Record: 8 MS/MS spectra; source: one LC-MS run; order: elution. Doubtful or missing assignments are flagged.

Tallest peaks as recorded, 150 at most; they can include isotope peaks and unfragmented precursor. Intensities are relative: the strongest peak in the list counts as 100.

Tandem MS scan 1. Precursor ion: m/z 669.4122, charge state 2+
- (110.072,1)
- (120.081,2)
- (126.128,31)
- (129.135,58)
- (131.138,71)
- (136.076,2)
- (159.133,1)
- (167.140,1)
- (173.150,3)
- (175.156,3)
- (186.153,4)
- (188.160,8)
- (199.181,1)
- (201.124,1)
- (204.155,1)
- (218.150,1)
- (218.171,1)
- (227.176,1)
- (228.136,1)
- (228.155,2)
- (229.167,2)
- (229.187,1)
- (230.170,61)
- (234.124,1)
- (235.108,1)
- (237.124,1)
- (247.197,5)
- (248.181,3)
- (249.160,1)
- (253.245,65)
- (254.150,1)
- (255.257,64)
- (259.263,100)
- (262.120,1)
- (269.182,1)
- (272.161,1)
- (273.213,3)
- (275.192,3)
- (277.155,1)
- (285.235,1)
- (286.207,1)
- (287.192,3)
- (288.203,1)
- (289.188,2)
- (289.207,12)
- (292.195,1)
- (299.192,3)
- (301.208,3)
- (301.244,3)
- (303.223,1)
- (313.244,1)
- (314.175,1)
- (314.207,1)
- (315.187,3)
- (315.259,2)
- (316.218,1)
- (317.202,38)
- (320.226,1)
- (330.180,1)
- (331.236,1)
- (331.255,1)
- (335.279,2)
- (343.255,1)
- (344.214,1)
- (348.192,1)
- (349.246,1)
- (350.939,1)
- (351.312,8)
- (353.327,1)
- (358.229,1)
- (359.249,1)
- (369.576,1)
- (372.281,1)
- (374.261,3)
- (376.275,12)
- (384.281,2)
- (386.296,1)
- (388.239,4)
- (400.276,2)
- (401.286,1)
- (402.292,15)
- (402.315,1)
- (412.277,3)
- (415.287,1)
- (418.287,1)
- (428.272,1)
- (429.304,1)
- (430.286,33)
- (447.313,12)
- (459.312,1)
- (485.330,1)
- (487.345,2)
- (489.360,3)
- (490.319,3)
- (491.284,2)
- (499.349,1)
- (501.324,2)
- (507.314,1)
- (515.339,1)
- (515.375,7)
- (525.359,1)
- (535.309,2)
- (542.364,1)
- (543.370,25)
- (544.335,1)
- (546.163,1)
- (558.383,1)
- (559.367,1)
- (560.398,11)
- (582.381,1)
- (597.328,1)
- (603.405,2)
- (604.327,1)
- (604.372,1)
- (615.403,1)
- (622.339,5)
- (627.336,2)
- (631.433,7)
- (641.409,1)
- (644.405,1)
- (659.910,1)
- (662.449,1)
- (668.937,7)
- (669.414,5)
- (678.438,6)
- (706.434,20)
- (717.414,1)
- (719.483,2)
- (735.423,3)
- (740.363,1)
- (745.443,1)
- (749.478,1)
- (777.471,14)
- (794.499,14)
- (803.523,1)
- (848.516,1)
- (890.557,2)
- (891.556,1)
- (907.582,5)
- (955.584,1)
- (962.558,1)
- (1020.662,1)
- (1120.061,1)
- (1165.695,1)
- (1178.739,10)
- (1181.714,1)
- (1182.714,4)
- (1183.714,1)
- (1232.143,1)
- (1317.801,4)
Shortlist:
- [+229.1629]-SAFSLLNK[+229.1629] [90%]
Precursor mass error: -1.6 ppm
Annotated peaks: 376.275 y1, 490.319 y2, 603.405 y3, 803.523 y5, 317.202 b1, 388.239 b2, 535.309 b3, 622.339 b4, 735.423 b5, 848.516 b6, 962.558 b7, 359.249 y1-17, 604.327 b4-18, 717.414 b5-18, 289.207 a1, 507.314 a3, 669.414 precursor^2, 120.081 imm F, 230.170 whole tag, 126.128 reporter ion, 129.135 reporter ion, 131.138 reporter ion

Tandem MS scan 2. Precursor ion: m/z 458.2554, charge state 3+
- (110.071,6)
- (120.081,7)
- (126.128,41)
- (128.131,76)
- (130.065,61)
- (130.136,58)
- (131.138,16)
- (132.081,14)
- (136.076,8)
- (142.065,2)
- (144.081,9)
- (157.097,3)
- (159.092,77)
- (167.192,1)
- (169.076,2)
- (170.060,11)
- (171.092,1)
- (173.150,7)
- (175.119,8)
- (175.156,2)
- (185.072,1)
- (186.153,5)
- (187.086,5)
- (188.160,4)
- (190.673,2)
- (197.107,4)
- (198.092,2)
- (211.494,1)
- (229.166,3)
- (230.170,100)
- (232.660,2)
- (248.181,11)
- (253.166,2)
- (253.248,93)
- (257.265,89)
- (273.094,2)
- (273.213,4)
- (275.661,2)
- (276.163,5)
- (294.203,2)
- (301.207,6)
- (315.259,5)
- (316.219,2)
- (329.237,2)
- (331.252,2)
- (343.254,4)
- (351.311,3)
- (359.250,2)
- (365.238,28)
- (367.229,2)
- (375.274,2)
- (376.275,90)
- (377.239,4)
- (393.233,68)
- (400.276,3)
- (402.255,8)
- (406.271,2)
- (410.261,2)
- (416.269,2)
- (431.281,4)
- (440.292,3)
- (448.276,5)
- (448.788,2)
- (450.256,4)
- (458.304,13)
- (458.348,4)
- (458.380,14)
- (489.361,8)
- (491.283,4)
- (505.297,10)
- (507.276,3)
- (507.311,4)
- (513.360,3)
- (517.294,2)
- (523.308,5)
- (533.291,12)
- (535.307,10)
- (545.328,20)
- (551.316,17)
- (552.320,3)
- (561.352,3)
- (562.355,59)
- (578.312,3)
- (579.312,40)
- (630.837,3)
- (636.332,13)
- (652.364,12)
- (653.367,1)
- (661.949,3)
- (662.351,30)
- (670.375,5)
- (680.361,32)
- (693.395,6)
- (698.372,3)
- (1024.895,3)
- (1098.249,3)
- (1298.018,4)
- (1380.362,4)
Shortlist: unknown

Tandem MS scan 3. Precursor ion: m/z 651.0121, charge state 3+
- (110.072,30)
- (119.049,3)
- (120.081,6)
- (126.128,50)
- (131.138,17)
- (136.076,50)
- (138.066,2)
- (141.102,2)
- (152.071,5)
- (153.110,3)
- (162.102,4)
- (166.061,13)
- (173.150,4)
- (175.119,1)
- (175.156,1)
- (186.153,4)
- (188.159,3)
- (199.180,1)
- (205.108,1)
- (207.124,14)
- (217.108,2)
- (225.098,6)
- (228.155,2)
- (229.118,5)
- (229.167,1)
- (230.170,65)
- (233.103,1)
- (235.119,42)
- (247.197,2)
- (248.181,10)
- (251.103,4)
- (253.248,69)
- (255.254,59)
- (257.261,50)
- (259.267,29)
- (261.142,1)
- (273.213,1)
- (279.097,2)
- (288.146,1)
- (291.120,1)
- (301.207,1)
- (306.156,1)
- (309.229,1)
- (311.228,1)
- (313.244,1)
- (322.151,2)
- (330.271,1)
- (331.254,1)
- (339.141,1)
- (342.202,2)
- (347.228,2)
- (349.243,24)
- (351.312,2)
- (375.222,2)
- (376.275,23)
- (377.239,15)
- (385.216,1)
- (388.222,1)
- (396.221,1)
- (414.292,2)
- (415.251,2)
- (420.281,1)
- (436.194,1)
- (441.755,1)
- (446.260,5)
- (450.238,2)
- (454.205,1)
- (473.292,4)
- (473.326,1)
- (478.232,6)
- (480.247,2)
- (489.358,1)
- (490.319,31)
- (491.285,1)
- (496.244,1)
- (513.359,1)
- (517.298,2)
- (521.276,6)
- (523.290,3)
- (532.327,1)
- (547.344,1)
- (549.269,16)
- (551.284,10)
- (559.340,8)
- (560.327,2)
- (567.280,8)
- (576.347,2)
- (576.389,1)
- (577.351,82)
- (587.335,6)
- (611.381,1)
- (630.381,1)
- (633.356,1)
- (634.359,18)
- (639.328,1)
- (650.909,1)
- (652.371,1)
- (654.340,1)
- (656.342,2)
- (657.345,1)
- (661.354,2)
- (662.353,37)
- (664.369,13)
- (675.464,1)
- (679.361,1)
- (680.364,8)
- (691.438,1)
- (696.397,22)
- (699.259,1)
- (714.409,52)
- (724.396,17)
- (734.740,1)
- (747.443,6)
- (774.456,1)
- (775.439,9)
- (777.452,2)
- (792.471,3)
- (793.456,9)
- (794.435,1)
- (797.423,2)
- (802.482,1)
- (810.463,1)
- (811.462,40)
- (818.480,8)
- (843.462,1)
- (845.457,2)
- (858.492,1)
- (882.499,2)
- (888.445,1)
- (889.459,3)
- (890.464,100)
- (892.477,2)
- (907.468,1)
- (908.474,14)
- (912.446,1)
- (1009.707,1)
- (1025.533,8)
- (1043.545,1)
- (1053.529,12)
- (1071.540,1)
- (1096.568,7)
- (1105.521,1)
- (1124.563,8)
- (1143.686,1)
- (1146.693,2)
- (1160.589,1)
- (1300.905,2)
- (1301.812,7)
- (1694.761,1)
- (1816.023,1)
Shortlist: unassigned

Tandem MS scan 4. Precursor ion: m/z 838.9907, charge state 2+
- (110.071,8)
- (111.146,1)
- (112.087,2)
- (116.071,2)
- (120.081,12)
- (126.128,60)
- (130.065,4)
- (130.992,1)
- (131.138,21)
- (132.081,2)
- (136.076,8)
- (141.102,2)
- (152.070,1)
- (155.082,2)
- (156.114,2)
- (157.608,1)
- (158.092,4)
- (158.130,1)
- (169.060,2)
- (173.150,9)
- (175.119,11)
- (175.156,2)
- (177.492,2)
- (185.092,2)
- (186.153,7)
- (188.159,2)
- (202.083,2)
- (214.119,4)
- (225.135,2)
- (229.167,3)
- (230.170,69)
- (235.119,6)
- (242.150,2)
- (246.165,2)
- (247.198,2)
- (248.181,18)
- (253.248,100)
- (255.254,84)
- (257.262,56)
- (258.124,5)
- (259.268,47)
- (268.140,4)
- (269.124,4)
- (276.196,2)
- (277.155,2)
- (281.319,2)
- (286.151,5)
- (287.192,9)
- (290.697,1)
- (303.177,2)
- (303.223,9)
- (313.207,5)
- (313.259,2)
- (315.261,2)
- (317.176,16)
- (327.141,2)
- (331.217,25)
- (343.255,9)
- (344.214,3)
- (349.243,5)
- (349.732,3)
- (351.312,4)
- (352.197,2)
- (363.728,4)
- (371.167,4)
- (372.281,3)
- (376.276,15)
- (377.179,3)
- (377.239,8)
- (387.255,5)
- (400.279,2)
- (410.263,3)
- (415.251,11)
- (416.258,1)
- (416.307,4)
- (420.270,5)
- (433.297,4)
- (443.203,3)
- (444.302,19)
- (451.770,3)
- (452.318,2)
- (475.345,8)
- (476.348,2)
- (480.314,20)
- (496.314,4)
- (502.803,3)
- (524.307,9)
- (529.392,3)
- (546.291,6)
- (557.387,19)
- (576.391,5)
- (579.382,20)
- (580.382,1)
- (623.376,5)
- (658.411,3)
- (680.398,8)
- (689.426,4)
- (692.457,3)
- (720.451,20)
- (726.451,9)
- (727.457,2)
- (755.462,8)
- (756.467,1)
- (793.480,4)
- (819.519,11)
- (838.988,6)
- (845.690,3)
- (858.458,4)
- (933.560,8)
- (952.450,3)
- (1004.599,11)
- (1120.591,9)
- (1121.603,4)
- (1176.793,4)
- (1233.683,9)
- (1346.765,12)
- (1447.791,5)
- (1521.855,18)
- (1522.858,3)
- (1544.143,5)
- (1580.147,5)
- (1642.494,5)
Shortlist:
- [+229.1629]-TILYVNAWAIQR [99%]
Precursor mass error: +3.3 ppm
Annotated peaks: 175.119 y1, 303.177 y2, 858.458 y7, 1120.591 y9, 1233.683 y10, 1346.765 y11, 331.217 b1, 444.302 b2, 557.387 b3, 720.451 b4, 819.519 b5, 933.560 b6, 1004.599 b7, 158.092 y1-17, 286.151 y2-17, 303.223 a1, 416.307 a2, 529.392 a3, 692.457 a4, 838.988 precursor^2, 377.179 internal-YVN, 443.203 internal-NAWA, 112.087 imm R-17, 136.076 imm Y, 230.170 whole tag, 126.128 reporter ion, 131.138 reporter ion, 1121.603 y9 M+1

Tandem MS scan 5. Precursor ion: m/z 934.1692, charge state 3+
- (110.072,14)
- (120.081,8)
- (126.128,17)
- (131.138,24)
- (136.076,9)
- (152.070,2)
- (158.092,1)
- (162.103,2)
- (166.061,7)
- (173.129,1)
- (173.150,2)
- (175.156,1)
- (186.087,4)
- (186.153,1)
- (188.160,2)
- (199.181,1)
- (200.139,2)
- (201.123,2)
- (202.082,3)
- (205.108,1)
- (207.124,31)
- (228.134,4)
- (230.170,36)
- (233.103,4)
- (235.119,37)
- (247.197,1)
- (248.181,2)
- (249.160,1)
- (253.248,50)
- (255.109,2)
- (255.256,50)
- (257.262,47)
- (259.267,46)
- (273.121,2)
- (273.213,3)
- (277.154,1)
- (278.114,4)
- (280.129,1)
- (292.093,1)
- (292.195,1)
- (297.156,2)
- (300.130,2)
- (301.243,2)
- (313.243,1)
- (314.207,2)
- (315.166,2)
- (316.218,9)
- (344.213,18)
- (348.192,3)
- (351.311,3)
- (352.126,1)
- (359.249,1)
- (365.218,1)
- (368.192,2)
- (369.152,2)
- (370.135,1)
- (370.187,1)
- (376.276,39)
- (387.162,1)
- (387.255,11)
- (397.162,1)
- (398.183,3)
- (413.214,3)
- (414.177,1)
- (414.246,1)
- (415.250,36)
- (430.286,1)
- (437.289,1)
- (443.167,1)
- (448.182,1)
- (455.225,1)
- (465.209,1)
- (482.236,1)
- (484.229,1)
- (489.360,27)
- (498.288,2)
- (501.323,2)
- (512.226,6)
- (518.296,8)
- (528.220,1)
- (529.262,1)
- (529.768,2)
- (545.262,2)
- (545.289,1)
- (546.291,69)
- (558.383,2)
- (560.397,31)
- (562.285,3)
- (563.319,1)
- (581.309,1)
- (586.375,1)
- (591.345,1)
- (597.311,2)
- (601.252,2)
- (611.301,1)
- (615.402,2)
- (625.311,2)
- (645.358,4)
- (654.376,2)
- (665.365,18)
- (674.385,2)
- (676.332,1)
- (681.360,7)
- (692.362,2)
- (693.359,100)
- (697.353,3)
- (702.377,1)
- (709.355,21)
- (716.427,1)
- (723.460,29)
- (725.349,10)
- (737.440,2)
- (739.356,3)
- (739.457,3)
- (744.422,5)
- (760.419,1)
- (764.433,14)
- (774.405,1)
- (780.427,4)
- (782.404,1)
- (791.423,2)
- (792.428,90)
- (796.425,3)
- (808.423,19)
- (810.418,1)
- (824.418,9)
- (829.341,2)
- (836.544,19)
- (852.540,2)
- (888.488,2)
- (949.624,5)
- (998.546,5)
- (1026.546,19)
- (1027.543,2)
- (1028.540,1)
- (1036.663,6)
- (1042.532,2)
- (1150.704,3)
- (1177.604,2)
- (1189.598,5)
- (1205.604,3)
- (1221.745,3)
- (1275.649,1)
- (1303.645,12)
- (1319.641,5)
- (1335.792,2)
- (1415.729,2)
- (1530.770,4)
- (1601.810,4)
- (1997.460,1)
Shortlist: unknown

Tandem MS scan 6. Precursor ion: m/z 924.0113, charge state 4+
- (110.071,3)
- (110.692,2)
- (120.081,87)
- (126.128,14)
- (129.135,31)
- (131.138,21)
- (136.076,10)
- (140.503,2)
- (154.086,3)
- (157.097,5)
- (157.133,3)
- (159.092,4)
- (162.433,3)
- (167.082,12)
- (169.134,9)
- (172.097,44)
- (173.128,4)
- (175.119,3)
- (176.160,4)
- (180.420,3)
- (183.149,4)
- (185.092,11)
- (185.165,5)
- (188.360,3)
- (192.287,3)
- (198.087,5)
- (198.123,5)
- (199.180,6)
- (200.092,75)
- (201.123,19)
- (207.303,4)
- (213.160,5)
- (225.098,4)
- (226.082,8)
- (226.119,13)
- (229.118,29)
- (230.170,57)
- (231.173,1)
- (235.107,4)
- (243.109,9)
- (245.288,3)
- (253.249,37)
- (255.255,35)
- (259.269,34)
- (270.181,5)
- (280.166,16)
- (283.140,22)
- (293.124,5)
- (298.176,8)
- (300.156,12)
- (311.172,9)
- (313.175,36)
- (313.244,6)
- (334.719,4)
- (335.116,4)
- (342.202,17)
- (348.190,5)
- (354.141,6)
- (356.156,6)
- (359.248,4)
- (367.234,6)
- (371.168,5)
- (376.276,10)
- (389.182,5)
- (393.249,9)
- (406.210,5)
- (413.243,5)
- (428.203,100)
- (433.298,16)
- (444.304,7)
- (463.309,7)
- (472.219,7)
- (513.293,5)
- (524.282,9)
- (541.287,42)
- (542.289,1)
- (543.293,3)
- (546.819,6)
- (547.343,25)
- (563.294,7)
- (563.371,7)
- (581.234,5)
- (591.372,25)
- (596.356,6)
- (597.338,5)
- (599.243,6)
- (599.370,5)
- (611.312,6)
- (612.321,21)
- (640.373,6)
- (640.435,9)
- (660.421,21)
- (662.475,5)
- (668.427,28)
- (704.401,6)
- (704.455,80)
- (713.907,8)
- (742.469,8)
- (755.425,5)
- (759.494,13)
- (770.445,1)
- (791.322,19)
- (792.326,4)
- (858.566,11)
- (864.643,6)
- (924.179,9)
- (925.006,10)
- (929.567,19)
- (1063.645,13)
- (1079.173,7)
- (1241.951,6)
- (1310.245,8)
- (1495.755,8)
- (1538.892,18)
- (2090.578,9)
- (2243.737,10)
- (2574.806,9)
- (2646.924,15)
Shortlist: unassigned

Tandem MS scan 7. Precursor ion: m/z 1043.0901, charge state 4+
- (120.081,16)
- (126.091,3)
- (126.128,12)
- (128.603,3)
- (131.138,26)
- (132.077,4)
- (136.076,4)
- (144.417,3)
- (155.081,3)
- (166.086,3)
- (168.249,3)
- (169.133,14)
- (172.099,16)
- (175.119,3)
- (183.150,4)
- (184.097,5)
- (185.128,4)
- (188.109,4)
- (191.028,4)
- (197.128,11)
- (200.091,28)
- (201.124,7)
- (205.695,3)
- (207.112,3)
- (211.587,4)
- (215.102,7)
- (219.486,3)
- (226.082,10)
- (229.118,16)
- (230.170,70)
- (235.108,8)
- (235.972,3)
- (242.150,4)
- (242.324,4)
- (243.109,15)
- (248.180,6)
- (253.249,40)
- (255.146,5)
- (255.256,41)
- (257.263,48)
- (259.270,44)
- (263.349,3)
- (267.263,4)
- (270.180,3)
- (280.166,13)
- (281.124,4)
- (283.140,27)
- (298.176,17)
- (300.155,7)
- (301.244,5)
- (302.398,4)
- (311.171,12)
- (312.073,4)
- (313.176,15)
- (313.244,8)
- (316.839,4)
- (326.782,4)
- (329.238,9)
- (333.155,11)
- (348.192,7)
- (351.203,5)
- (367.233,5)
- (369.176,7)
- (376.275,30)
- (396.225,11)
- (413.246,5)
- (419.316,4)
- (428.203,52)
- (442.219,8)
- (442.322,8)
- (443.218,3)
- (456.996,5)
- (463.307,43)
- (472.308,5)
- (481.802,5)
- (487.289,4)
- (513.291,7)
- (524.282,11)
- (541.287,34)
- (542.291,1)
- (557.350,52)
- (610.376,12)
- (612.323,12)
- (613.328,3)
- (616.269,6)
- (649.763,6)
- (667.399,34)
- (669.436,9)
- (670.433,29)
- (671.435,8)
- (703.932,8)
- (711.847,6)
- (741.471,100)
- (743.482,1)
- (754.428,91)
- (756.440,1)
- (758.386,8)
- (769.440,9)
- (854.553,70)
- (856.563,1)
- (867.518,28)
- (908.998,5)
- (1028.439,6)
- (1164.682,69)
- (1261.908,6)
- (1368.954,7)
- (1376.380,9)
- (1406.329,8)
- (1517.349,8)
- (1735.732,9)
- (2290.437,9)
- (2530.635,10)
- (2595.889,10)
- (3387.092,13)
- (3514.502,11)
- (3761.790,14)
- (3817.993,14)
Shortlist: unassigned

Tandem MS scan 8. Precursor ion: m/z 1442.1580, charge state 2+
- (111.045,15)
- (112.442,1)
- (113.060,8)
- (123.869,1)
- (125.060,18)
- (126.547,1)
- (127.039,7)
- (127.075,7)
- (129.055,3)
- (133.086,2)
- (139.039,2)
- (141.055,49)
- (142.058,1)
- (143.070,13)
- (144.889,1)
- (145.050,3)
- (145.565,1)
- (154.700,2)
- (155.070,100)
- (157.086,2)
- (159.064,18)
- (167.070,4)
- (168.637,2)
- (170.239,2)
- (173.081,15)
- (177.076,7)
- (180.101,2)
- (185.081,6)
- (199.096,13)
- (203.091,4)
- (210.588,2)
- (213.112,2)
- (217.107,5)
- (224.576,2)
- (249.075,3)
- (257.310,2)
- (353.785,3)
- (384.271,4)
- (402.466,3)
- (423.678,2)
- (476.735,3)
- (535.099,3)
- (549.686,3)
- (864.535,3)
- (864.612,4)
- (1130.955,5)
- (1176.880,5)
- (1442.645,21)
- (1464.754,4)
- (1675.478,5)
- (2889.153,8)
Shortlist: no reliable match

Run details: The sample analysed here came from Lathyrus oleraceus subsp. oleraceus. Recorded for this sample: material: seed protein isolate. Proteins were subjected to digestion with trypsin. Measured on Q Exactive.